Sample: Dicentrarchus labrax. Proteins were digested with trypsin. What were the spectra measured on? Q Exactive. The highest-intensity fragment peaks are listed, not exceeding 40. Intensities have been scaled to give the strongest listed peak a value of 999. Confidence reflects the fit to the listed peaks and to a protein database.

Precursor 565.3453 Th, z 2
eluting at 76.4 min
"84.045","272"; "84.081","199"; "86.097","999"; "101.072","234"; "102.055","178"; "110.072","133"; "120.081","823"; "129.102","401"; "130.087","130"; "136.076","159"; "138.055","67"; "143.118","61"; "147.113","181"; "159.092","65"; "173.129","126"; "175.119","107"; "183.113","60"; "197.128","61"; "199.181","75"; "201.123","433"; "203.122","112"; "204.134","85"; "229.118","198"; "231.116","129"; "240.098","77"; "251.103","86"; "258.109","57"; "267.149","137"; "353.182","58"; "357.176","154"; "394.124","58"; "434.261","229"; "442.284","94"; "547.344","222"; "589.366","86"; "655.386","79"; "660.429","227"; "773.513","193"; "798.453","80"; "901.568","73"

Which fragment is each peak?
147.113 y1
434.261 y4
547.344 y5
660.429 y6
773.513 y7
901.568 y8
229.118 b2
357.176 b3
129.102 y1-H2O
130.087 y1-NH3
442.284 y8-H2O^2
201.123 a2
240.098 internal-EQ-H2O
258.109 internal-EQ
84.045 imm(E-H2O)
84.081 imm(K-NH3)
86.097 imm(L/I)
101.072 imm(Q)
102.055 imm(E)

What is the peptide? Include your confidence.
1. VEQLIISSIK - 99%

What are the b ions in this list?
b2 and b3.

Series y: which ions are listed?
y1, y4, y5, y6, y7 and y8.

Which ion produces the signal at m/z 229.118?
That peak, m/z 229.118, is b2: the first 2 residues (VE), charge 1+.

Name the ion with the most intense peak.
m/z 86.097 is identified as imm(L/I), representing the immonium ion of leucine or isoleucine.